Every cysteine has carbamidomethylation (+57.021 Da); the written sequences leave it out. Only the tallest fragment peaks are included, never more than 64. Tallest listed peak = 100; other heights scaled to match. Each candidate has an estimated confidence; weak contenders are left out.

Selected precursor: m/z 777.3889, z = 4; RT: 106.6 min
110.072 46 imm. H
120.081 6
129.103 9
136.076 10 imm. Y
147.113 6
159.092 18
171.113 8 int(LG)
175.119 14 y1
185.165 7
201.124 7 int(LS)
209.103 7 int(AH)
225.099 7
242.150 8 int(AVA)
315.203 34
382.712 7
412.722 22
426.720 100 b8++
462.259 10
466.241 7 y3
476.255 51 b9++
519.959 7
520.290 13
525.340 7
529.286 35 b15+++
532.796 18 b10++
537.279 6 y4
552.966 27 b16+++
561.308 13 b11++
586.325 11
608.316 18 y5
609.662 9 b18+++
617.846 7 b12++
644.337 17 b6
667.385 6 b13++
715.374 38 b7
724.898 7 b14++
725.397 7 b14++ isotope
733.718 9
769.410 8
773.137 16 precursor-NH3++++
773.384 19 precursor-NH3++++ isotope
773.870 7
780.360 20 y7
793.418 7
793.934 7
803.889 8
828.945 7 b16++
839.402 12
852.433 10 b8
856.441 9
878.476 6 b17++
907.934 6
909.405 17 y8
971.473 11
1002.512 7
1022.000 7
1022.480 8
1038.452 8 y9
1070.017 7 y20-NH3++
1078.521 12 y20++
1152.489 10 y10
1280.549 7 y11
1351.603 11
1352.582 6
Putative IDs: {"RLSGTEAHVLGLVN(deam)HAVAQNEEGDAAYQR": "99%"}
Modifications: deamidation on N14
Elemental formula: C131H208N42O46
Calculated mass: 3105.5228 Da
Protein match: Enoyl-CoA hydratase domain-containing protein 2, mitochondrial (ECHDC2, Q86YB7)
Observed mass: 3105.526 Da

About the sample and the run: The specimen is from Homo sapiens. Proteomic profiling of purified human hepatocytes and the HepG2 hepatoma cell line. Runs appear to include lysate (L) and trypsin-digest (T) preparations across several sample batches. The sample: method: Q Exactive, LC-MS/MS. Protein cleavage by trypsin. Fragmentation mode: HCD.